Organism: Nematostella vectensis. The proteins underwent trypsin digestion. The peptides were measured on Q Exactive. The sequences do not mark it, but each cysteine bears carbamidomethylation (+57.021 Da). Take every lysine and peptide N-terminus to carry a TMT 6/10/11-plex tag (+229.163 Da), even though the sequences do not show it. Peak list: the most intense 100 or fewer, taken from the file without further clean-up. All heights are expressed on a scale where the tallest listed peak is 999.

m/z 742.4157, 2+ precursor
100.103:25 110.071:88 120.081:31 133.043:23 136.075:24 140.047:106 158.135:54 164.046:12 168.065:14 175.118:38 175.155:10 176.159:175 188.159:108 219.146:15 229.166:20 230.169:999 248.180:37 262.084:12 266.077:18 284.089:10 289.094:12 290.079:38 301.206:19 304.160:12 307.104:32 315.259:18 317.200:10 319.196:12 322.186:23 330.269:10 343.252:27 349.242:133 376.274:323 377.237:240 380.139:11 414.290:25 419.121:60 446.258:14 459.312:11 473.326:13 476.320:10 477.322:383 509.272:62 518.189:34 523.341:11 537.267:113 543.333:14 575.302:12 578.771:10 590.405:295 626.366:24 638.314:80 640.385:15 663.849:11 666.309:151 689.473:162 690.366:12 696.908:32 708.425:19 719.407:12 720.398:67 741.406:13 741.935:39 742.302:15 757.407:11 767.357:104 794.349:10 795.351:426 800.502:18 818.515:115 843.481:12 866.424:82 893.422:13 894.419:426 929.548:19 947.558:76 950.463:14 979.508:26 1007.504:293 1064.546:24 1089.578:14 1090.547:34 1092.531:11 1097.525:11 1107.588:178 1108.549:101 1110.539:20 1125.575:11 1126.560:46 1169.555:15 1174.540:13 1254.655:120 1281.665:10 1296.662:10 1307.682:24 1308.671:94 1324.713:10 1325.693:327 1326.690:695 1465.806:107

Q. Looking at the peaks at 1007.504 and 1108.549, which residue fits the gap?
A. Gap: 101.045 | Match: threonine (T) | Residue mass: 101.048

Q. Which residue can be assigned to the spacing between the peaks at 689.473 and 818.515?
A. The difference is 129.042, which corresponds to glutamate (E), residue mass 129.043.

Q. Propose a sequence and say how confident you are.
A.
1) FCEEVITK, 99%

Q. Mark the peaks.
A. imm. F 120.081; imm. C(cam) 133.043; intact tag 230.169; internal CE-CO 262.084; internal CE 290.079; a(1) 349.242; y(1) 376.274; b(1) 377.237; internal CEE 419.121; y(2)-H2O 459.312; y(2) 477.322; a(2) 509.272; internal CEEV 518.189; b(2) 537.267; y(3) 590.405; a(3) 638.314; b(3) 666.309; y(4) 689.473; a(4) 767.357; b(4) 795.351; y(5)-H2O 800.502; y(5) 818.515; a(5) 866.424; b(5) 894.419; y(6)-H2O 929.548; y(6) 947.558; a(6) 979.508; b(6) 1007.504; y(7)-H2O 1089.578; b(7)-H2O 1090.547; y(7) 1107.588; b(7) 1108.549

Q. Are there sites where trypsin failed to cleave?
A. Missed sites: 0.